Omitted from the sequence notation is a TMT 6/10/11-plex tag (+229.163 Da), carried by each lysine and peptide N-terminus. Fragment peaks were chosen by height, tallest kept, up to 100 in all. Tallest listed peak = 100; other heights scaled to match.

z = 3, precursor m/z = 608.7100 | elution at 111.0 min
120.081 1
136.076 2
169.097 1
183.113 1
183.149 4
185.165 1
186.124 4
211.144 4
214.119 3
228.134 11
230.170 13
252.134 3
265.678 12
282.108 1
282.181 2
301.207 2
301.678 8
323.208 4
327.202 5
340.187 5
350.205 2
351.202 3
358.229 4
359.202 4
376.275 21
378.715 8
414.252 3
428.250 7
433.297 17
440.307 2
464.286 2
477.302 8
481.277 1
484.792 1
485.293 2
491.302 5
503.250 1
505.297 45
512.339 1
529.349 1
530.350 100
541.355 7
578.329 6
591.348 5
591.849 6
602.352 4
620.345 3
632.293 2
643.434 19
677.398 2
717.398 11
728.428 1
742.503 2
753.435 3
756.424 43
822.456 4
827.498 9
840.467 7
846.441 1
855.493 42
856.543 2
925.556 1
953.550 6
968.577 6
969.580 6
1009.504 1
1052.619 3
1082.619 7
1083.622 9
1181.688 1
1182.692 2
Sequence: AGFPPGVINVLPGK - confident, 99%
Modifications: only the fixed ones | Elemental formula: C81[13C]8H144N18[15N]2O20 | Measured neutral mass: 1823.108 Da | Order not fixed by the main ion series: P5-G6
Marked peaks: y1 at 376.28; y2 at 433.30; y3 at 530.35; y3²⁺ at 265.68; y4 at 643.43; y5 at 742.50; y6 at 856.54; b1 at 301.21; b2 at 358.23; b3 at 505.30; b4 at 602.35; b6 at 756.42; b7 at 855.49; b8 at 968.58; b9 at 1082.62; b10 at 1181.69; y3-H2O at 512.34; a3 at 477.30; a6 at 728.43; a7 at 827.50; internal LP-CO at 183.15; internal NV-CO at 186.12; internal LP at 211.14; internal NV at 214.12; internal IN at 228.13; internal PPG at 252.13; internal VIN at 327.20; internal PPGV at 351.20; internal PPGVI at 464.29; internal PGVIN at 481.28; internal PPGVIN at 578.33; imm. F at 120.08; cleaved tag at 230.17; b8 M+1 at 969.58; b9 M+1 at 1083.62; b10 M+1 at 1182.69

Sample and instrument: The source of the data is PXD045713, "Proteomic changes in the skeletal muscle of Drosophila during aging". Sample from Drosophila melanogaster. Conditions of this sample: run type: fraction series; strain: w1118; material: thorax (skeletal muscle), male; mixed conditions: age 1 week and 8 weeks; fraction: 14. The proteins were cleaved with trypsin. Spectra were recorded on Orbitrap Fusion using HCD fragmentation.